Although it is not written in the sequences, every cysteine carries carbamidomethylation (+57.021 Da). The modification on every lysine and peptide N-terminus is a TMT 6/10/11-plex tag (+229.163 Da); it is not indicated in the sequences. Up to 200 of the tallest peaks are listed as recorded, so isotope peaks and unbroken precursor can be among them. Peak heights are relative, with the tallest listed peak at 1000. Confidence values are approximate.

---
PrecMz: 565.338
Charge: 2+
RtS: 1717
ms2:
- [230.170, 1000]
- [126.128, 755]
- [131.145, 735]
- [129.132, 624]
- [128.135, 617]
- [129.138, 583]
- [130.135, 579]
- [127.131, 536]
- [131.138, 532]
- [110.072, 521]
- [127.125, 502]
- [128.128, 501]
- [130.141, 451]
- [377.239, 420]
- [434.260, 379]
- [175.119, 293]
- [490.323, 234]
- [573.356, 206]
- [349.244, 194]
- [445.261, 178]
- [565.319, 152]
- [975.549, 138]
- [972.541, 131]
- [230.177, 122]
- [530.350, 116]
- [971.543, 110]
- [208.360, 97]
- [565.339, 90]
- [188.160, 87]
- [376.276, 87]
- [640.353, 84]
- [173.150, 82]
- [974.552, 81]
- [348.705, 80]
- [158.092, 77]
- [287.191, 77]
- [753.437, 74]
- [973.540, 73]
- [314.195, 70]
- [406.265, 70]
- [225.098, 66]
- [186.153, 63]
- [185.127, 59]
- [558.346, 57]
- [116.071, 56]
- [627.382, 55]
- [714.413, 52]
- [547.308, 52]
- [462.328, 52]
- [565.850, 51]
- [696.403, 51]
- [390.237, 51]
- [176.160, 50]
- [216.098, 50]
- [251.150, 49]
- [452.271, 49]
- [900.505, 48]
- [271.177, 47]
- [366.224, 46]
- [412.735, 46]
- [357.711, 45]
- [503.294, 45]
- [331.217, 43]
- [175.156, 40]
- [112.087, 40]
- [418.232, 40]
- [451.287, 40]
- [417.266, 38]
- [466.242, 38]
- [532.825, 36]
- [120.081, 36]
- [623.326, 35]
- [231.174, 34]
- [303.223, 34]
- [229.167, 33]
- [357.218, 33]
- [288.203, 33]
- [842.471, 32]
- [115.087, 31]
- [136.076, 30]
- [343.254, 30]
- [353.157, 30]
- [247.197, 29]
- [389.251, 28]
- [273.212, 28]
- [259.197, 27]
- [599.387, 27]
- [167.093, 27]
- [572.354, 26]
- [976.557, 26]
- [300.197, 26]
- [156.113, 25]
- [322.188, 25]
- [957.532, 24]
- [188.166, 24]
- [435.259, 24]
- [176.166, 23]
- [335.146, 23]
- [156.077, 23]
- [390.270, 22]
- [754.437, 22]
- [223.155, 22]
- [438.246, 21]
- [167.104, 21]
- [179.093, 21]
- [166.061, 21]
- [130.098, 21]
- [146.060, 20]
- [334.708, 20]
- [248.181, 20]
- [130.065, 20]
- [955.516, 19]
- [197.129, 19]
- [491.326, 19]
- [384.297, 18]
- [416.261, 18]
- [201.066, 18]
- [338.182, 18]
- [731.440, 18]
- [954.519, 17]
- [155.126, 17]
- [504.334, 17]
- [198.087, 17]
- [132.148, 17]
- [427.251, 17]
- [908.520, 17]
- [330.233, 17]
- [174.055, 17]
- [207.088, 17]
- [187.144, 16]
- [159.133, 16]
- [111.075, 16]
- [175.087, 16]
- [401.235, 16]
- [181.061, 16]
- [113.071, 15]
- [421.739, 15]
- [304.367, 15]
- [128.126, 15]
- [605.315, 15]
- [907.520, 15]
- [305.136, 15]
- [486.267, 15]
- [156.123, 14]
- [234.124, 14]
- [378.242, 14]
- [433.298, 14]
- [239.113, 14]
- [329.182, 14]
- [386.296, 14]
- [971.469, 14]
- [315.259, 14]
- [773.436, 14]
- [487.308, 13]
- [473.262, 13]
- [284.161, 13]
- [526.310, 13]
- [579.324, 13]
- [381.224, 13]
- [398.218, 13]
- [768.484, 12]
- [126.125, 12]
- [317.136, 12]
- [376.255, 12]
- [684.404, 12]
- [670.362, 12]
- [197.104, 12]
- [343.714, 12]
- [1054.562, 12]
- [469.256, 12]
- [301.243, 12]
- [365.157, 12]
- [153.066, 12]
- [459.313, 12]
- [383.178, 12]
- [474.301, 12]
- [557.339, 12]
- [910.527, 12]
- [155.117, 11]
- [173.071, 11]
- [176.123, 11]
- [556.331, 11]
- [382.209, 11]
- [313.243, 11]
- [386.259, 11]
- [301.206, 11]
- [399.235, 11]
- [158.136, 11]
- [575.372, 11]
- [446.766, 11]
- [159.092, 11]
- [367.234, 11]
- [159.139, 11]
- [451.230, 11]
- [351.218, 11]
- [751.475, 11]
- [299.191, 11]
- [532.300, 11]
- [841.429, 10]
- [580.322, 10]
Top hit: FIHSQLR
Conf.: firm, 99%
Alternative assignments: -
Elemental formula: C49[13C]4H85N14[15N]O12
Calculated monoisotopic mass: 1128.6607 Da
Protein: Translocating chain-associated membrane protein 2 (TRAM2, Q15035)
Position in protein: 310-316
Protein's organism: Homo sapiens
Neutral mass: 1128.661 Da
Residues the ladder does not order: none
Peaks accounted for:
tag ion: 230.170
tag reporter: 126.128
tag reporter: 131.145
tag reporter: 129.132
tag reporter: 128.135
tag reporter: 129.138
tag reporter: 130.135
tag reporter: 127.131
tag reporter: 131.138
imm H: 110.072
tag reporter: 127.125
tag reporter: 128.128
tag reporter: 130.141
b(1): 377.239
y(1): 175.119
b(2): 490.323
a(1): 349.244
parent++: 565.339
y(5): 640.353
b(4)-H2O++: 348.705
y(1)-NH3: 158.092
y(6): 753.437
b(3): 627.382
b(4): 714.413
a(2): 462.328
b(4)-H2O: 696.403
y(2)-NH3: 271.177
b(5)-H2O++: 412.735
b(4)++: 357.711
y(4): 503.294
imm R-NH3: 112.087
int IHSQ: 466.242
imm F: 120.081
y(5)-NH3: 623.326
tag ion 13C: 231.174
y(2): 288.203
b(5): 842.471
int HSQ: 353.157
a(3): 599.387
int HSQ-H2O: 335.146
y(6) 13C: 754.437
b(2) 13C: 491.326
y(3): 416.261
int IHS: 338.182
tag reporter 13C: 132.148
imm H 13C: 111.075
b(5)++: 421.739
tag reporter: 128.126
y(4)-NH3: 486.267
b(1) 13C: 378.242
int SQL: 329.182
tag reporter: 126.125
y(1) 13C: 176.123
parent-H2O++: 556.331
y(3)-NH3: 399.235

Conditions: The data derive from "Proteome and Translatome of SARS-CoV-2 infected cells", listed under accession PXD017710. Material from Homo sapiens was analysed. Sample conditions: run type: fraction series; material: cells; fraction: 7. Protein cleavage by trypsin. MS instrument: Q Exactive HF | fragmentation: HCD.